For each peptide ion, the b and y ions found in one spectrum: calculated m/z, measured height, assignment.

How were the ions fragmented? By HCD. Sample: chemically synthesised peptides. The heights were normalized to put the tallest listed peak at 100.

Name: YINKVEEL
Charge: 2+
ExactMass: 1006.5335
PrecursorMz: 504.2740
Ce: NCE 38
peaks:
  132.102: 100  # y1
  261.145: 10  # y2
  277.155: 35  # b2
  391.198: 26  # b3
  519.293: 10  # b4
  617.350: 26  # y5
  618.361: 26  # b5
  731.393: 55  # y6
  747.404: 16  # b6
  844.477: 6  # y7
  876.446: 3  # b7

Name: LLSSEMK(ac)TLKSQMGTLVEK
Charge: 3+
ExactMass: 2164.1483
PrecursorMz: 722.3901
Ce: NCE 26
peaks:
  147.113: 4  # y1
  227.175: 17  # b2
  276.155: 3  # y2
  314.207: 3  # b3
  375.224: 2  # y3
  560.805: 4  # y10^2+
  646.377: 4  # y6
  667.871: 4  # y12^2+
  752.924: 5  # y13^2+
  777.417: 3  # y7
  818.444: 8  # y14^2+
  882.965: 6  # y15^2+
  905.476: 2  # y8
  926.481: 13  # y16^2+
  969.997: 100  # y17^2+
  992.508: 6  # y9
  1026.539: 13  # y18^2+
  1120.603: 1  # y10
  1233.687: 1  # y11
  1334.735: 2  # y12

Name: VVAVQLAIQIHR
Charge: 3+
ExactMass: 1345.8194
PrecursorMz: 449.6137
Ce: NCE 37
peaks:
  175.119: 73  # y1
  199.144: 41  # b2
  270.181: 20  # b3
  312.178: 24  # y2
  425.262: 22  # y3
  553.320: 56  # y4
  666.405: 47  # y5
  737.442: 100  # y6
  850.526: 64  # y7
  978.584: 22  # y8

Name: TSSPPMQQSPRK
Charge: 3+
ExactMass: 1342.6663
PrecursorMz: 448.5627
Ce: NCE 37
peaks:
  147.113: 4  # y1
  189.087: 24  # b2
  303.214: 2  # y2
  372.212: 4  # y6^2+
  400.267: 27  # y3
  437.732: 10  # y7^2+
  470.225: 5  # b5
  486.258: 66  # y8^2+
  487.299: 29  # y4
  534.785: 90  # y9^2+
  578.301: 2  # y10^2+
  615.357: 45  # y5
  743.416: 55  # y6
  874.456: 37  # y7
  971.509: 100  # y8
  1068.562: 3  # y9